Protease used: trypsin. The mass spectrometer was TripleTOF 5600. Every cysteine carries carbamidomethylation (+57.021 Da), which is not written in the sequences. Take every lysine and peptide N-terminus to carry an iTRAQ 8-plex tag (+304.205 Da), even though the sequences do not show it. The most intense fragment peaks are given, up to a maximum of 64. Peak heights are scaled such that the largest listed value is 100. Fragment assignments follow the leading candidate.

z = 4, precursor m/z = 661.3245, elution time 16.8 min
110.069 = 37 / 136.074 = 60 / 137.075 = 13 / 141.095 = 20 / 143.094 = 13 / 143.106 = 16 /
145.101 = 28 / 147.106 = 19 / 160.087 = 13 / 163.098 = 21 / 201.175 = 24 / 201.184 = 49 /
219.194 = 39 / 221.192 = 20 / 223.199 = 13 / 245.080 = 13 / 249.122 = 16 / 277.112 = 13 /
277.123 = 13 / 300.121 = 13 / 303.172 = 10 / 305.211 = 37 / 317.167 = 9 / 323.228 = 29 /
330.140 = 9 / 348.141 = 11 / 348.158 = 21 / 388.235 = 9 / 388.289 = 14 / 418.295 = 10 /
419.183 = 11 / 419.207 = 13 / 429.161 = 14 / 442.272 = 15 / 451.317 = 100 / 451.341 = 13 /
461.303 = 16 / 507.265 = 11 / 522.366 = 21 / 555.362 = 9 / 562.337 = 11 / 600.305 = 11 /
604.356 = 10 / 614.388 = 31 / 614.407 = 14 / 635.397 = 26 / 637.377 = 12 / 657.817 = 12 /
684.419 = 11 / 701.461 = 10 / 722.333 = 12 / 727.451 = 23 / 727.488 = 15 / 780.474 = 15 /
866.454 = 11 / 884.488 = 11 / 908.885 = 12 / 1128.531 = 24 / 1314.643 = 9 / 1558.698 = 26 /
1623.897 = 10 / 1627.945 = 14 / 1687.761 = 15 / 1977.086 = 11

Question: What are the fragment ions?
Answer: 451.317 y1 +K, 614.388 y2 +Y, 727.451 y3 +I, 442.272 b1 +H, 555.362 b2 +L, 884.488 b5 +EAE, 507.265 b6^2 +E, 1128.531 b7 +D, 600.305 b8^2 +A, 657.817 b9^2 +D, 722.333 b10^2 +E, 1558.698 b11 +D, 908.885 b13^2 +EE, 866.454 b5-18, 110.069 imm H, 136.074 imm Y, 305.211 cleaved tag

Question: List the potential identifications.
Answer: HLEAEEDADEDEEVIYK
Match probability: 99%
Other contenders: n/a

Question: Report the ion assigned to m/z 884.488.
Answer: m/z 884.488 = b5; the first 5 residues (HLEAE), charge 1+.

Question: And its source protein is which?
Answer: phenylalanine--tRNA ligase (Ahy_A01g000278, A0A445EJS6), residues 50 to 66.

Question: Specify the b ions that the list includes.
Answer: b1, b2, b5, b6, b7, b8, b9, b10, b11 and b13.